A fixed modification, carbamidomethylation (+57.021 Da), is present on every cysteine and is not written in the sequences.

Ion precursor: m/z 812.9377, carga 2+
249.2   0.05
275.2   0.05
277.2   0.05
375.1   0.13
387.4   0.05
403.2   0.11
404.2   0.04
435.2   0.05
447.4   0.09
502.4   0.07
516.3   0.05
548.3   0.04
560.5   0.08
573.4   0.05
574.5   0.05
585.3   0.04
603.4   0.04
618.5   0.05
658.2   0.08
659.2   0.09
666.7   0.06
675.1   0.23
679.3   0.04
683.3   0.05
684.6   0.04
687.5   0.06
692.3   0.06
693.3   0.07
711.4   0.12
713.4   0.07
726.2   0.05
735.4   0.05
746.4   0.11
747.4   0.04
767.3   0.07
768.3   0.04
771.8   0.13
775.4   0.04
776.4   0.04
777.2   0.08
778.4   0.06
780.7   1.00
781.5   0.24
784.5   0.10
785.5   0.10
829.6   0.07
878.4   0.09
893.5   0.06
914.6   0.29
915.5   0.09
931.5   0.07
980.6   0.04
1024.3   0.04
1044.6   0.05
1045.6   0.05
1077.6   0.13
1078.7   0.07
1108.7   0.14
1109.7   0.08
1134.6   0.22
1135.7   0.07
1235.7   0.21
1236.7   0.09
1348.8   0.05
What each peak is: y3 = 387.4; y4 = 502.4; y5 = 573.4; y6 = 687.5; y8 = 914.6; y9 = 1077.6; y10 = 1134.6; y11 = 1235.7; y11²⁺ = 618.5; y12 = 1348.8; y12²⁺ = 675.1; b2 = 277.2; b5 = 548.3; b6 = 711.4; y7-NH3 = 784.5; a2 = 249.2; a6 = 683.3; y8 13C = 915.5; y9 13C = 1078.7; y10 13C = 1135.7; y11 13C = 1236.7
Sequence: YIITGYINNADIVR
Confidence: 99%
Runners-up: none
Mods: none; Calculated mass: 1623.8621 Da; Mass error: -0.7 ppm; Protein match: pyridoxal kinase (TCDM_01468, V5BPL8); Species: Trypanosoma cruzi

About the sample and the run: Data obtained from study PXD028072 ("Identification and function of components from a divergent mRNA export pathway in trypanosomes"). The sample was sourced from Trypanosoma cruzi Dm28c. Affinity-purified proteins were run into 4–12% NuPAGE gel, silver-stained, excised and digested in-gel with trypsin; peptides were analysed by nano LC-MS/MS on C18 with an Orbitrap (data-dependent CID). Experimental condition: strain: Dm28c; genotype: wild type. Enzyme used for proteolysis: trypsin. Data were collected on LTQ Orbitrap XL ETD. Fragments were measured at unit resolution, so match them within 0.5 m/z.